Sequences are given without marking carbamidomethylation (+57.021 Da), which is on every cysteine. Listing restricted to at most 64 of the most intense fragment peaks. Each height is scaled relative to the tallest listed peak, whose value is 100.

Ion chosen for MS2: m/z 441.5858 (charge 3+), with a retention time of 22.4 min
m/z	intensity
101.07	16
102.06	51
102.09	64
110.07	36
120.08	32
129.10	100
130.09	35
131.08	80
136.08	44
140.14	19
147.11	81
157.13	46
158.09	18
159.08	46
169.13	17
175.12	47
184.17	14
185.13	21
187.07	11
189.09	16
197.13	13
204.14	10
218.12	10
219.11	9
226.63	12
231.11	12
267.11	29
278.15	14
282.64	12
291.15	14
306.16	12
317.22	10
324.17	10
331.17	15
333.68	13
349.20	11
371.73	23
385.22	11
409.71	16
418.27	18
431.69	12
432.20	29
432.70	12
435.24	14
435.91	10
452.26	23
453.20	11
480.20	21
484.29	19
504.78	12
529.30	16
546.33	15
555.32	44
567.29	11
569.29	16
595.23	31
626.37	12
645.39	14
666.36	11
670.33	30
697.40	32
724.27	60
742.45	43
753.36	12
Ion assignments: y(1)-H2O (129.10); y(1) (147.11); immonium E (102.06); y(7) (742.45); immonium H (110.07); y(1)-NH3 (130.09); b(4) (452.26); y(7)++ (371.73); y(4) (418.27); y(5)-NH3 (529.30); immonium Q (101.07); y(5) (546.33); b(6)-NH3++ (331.17); y(6) (645.39); b(5)++ (291.15); b(4)-NH3 (435.24); y(9)++ (504.78); b(4)++ (226.63); int SVH-H2O (306.16); b(5)-NH3++ (282.64); b(4)-NH3++ (218.12); int SVH (324.17); y(3) (317.22); precursor-NH3+++ (435.91)
Peptide: KSVHEPVQTGLK
Reliability: firm
Intensity explained: 38%
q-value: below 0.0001
From protein: ATP synthase subunit alpha (Esi_0026_0111, D8LJM3)
Location: 184-195
Protein's organism: Ectocarpus siliculosus

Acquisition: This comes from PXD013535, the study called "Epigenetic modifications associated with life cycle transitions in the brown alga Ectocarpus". Material from Ectocarpus siliculosus was analysed. Histones acid-extracted from isolated nuclei, TCA-precipitated, separated on 14% SDS-PAGE; bands excised and digested with trypsin/LysC (or chymotrypsin, ArgC, elastase); nanoLC-MS/MS on Q Exactive HF-X or TripleTOF 6600, Mascot search. Experimental condition: strain: Ec32; material: histones from isolated nuclei; extract: acid-extracted histones, SDS-PAGE gel band, protease digest. Protein cleavage by trypsin. Fragmentation: HCD; instrument: Q Exactive HF-X.